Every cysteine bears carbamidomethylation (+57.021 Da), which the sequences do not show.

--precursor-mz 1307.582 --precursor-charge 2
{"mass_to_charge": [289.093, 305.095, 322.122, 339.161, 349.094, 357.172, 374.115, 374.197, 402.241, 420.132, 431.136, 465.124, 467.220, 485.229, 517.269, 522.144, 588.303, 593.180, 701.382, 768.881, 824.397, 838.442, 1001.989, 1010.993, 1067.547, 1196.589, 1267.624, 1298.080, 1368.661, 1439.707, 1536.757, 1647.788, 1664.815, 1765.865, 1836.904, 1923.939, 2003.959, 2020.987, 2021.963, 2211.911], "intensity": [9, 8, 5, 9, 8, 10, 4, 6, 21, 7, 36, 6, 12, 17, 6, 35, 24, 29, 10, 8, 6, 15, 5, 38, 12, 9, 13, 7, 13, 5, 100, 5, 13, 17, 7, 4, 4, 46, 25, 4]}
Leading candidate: [Carbamyl]-MMCGAPSATQPATAETQHIADQVR 99%
Modified residues: carbamylation on the N-terminus
Formula: C105H172N34O38S3
Monoisotopic mass: 2613.1734 Da
Bond coverage: 16 of 23
Order not fixed by the main ion series: M1-A5, T16-Q17, Q22-R24
Explained peaks: 289.093 [int. CGA] | 349.094 [int. MCG] | 357.172 [int. PSAT] | 402.241 [y3] | 420.132 [int. MCGA] | 485.229 [int. PSATQ] | 517.269 [y4] | 588.303 [y5] | 701.382 [y6] | 768.881 [y14(2+)] | 824.397 [y15-NH3(2+)] | 838.442 [y7] | 1001.989 [y19-H2O(2+)] | 1010.993 [y19(2+)] | 1067.547 [y9] | 1196.589 [y10] | 1267.624 [y11] | 1368.661 [y12] | 1439.707 [y13] | 1536.757 [y14] | 1647.788 [y15-NH3] | 1664.815 [y15] | 1765.865 [y16] | 1836.904 [y17] | 1923.939 [y18] | 2003.959 [y19-NH3] | 2020.987 [y19]

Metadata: Organism: Homo sapiens. Sample conditions: strain: HCA2-hTert; material: primary fibroblasts; genotype: wild type; treatment: heavy SILAC labeling (13C6 Arg, 13C6 Lys); time: 4 days of labeling; medium: SILAC MEM with 15% dialyzed FBS; setting: confluent quiescent culture; fraction: 5. The protease used was trypsin. These are HCD spectra.